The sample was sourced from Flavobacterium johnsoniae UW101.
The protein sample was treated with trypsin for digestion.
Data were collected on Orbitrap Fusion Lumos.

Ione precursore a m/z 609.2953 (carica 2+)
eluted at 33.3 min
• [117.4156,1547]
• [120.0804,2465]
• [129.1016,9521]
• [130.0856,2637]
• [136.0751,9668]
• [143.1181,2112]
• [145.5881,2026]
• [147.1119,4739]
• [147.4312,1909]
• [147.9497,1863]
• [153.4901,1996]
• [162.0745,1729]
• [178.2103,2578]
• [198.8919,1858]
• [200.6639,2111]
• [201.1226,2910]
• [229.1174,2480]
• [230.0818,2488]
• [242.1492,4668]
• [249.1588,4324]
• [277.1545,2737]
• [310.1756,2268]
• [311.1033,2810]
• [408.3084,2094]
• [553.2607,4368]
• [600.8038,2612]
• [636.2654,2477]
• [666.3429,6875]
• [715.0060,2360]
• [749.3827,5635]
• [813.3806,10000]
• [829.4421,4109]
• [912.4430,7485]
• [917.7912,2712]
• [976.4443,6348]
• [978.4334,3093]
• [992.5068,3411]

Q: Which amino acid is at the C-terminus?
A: Lysine [K].

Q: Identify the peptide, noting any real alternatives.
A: AGLYM(+15.99)IDQYK, probability 99%

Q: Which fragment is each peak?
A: y_1-H2O+ (129.1016), y_1-NH3+ (130.0856), immonium Y (136.0751), y_1+ (147.1119), b_3+ (242.1492), y_2+ (310.1756), y_4+ (553.2607), y_5+ (666.3429), y_6-CH4SO+ (749.3827), y_6+ (813.3806), y_7-CH4SO+ (912.4430), y_7+ (976.4443)

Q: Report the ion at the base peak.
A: The identity of the m/z 813.3806 peak is y_6+: the last 6 residues (MIDQYK), charge 1+.